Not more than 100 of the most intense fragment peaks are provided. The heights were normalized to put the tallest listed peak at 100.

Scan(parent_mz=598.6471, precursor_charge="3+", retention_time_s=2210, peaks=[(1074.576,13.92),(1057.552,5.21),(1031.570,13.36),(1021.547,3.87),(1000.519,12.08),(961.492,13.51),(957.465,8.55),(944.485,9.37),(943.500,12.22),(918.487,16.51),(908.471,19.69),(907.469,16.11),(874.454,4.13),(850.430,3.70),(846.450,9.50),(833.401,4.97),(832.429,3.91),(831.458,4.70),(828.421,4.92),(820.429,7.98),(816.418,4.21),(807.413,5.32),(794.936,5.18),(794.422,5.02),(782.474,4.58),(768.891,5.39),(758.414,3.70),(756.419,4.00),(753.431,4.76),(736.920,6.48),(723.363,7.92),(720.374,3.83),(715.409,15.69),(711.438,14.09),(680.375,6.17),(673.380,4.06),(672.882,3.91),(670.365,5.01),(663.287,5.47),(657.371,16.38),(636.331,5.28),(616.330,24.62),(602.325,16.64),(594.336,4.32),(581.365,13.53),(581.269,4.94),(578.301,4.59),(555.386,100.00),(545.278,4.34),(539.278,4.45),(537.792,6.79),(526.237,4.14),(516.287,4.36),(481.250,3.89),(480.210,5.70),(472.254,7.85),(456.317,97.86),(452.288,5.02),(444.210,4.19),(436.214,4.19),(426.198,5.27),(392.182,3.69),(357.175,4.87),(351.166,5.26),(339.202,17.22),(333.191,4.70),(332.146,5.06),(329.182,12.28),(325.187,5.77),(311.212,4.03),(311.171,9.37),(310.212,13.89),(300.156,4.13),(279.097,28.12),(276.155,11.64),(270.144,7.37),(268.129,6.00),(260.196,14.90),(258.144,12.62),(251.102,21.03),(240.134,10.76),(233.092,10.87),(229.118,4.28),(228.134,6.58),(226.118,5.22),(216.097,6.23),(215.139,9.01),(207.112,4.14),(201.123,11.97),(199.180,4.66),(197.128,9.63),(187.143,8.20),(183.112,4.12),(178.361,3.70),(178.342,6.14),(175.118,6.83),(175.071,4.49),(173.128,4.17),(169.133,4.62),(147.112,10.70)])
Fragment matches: 147.112 [y1 +K], 276.155 [y2 +E], 616.330 [y5 +PKD], 874.454 [y7 +SK(+43.01)], 961.492 [y8 +S], 481.250 [y8++], 1074.576 [y9 +I], 537.792 [y9++], 594.336 [y10++ +I], 758.414 [y13++ +LNT], 279.097 [b2 +YD], 392.182 [b3 +L], 258.144 [y2-H2O], 300.156 [y5-NH3++], 1057.552 [y9-NH3], 816.418 [b7-NH3], 251.102 [a2], 311.171 [internal-LNT-H2O], 329.182 [internal-LNT], 444.210 [internal-DLNT]
Assignment: YDLNTIISSK(+43.01)PKDEK
Confidence in the match: 85%
Other contenders: none in contention
Modifications: carbamylation on K10
Matched intensity: 21%
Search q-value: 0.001

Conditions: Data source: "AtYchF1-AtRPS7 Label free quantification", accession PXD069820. Species of origin: Arabidopsis thaliana. Sample conditions: material: whole seedlings; time: 11 days old. The protein sample was treated with trypsin for digestion. These are HCD spectra acquired on Orbitrap Fusion Lumos.